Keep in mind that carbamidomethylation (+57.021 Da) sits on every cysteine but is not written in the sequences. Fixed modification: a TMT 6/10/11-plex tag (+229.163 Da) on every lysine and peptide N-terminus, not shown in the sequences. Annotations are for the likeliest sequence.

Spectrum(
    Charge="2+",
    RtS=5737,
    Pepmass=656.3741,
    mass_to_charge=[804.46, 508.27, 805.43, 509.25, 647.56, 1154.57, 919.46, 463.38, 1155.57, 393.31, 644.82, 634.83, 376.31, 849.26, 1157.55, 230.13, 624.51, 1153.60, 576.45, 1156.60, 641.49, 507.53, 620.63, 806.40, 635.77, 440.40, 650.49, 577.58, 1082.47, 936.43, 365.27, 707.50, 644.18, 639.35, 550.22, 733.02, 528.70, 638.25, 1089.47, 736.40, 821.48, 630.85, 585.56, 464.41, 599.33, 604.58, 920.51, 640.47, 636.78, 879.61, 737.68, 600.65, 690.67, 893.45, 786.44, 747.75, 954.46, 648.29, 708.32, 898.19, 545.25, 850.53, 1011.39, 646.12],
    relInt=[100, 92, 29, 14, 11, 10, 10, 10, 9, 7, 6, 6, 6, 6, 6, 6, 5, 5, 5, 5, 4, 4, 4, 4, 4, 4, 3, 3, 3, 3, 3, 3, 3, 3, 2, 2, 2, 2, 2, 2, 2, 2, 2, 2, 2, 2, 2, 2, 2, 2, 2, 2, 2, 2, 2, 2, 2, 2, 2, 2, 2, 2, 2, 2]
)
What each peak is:
376.31 → y1 +K
463.38 → y2 +S
576.45 → y3 +I
707.50 → y4 +M
804.46 → y5 +P
919.46 → y6 +D
393.31 → b1 +Y
508.27 → b2 +D
736.40 → b4 +PM
849.26 → b5 +I
936.43 → b6 +S
365.27 → a1
821.48 → a5
647.56 → precursor-H2O(2+)
464.41 → y2 iso1
509.25 → b2 iso1
805.43 → y5 iso1
920.51 → y6 iso1
Candidate sequences:
1) YDPMISK (0.99)
Modifications: only the fixed ones | Molecular formula: C54[13C]8H100N10[15N]2O16S | Calculated mass: 1310.7310 Da | Mass error: +2.0 ppm | Explained intensity: 68% | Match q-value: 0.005 | Protein match: Propionyl-CoA carboxylase alpha chain, mitochondrial (PCCA, P05165) | Taxon: Homo sapiens | Precursor neutral mass: 1310.734 Da | Termini: one end was not made by the enzyme

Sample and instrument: The analysed material came from Homo sapiens. Digest: trypsin. The experiment used CID for fragmentation. Expect fragment mass errors of up to 0.5 m/z.